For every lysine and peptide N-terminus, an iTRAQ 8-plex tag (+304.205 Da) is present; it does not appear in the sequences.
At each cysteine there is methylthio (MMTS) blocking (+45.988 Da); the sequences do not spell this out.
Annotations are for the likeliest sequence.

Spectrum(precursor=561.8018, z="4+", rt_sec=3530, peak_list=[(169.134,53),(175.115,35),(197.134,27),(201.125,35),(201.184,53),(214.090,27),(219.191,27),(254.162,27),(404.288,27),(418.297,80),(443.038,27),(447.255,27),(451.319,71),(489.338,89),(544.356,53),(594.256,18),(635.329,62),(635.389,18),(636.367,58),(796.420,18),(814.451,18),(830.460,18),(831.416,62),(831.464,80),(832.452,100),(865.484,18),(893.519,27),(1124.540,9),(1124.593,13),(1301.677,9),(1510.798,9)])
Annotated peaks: {"175.115": "y1", "418.297": "b1", "489.338": "b2", "635.329": "y6", "636.367": "b3", "1510.798": "b10"}
Top hit: LAM(+15.99)QEFM(+15.99)ILPVGAANFR
Posterior probability: 90%
Other contenders: none
Formula: C94[13C]7H162N25[15N]O27S2
Precursor error: +1.4 ppm
Share of listed intensity explained: 28%
Protein: Alpha-enolase (ENO1, P06733)
Residues the ladder does not order: Q4-P10, G12-F16

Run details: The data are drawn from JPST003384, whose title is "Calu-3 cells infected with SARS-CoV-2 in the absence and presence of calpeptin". organism=Homo sapiens. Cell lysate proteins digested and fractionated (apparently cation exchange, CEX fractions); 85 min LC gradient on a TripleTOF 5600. The peptides come from proteins digested with trypsin. MS used: TripleTOF 5600.